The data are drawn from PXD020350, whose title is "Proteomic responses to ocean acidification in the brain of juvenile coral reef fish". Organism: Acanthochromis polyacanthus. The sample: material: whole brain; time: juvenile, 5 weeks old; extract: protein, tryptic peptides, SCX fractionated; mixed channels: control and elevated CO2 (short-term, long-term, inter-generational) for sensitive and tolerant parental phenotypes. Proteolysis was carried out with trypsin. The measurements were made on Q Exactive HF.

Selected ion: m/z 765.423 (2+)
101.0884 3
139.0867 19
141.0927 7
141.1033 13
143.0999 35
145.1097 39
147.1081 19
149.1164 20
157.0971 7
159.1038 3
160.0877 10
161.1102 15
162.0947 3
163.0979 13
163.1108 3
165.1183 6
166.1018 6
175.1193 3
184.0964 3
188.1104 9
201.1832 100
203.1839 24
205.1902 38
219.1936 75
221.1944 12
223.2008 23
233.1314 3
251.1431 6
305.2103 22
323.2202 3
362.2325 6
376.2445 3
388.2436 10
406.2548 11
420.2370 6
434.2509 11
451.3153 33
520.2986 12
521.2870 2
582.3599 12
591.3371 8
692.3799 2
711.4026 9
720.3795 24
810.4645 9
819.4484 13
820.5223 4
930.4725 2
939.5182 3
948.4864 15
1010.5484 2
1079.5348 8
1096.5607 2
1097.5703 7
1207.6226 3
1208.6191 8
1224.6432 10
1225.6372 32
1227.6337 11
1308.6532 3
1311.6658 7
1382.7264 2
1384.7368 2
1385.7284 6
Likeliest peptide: (+304.21)-TNAEVEMK(+304.21), confident, 99%
Formula: C51[13C]14H112N16[15N]2O21S
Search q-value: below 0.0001
Stretches of unproven order: none
Interpreted peaks:
101.0884 3 n/a
139.0867 19 n/a
141.0927 7 n/a
141.1033 13 n/a
143.0999 35 n/a
145.1097 39 n/a
147.1081 19 n/a
149.1164 20 n/a
157.0971 7 n/a
159.1038 3 n/a
160.0877 10 n/a
161.1102 15 n/a
162.0947 3 n/a
163.0979 13 n/a
163.1108 3 n/a
165.1183 6 n/a
166.1018 6 n/a
175.1193 3 n/a
184.0964 3 n/a
188.1104 9 n/a
201.1832 100 n/a
203.1839 24 n/a
205.1902 38 n/a
219.1936 75 n/a
221.1944 12 n/a
223.2008 23 n/a
233.1314 3 n/a
251.1431 6 n/a
305.2103 22 cleaved tag
323.2202 3 n/a
362.2325 6 n/a
376.2445 3 n/a
388.2436 10 n/a
406.2548 11 b1
420.2370 6 n/a
434.2509 11 n/a
451.3153 33 y1
520.2986 12 b2
521.2870 2 n/a
582.3599 12 y2
591.3371 8 b3
692.3799 2 a4
711.4026 9 y3
720.3795 24 b4
810.4645 9 y4
819.4484 13 b5
820.5223 4 n/a
930.4725 2 b6-H2O
939.5182 3 y5
948.4864 15 b6
1010.5484 2 y6
1079.5348 8 b7
1096.5607 2 n/a
1097.5703 7 n/a
1207.6226 3 n/a
1208.6191 8 n/a
1224.6432 10 n/a
1225.6372 32 n/a
1227.6337 11 n/a
1308.6532 3 n/a
1311.6658 7 n/a
1382.7264 2 n/a
1384.7368 2 n/a
1385.7284 6 n/a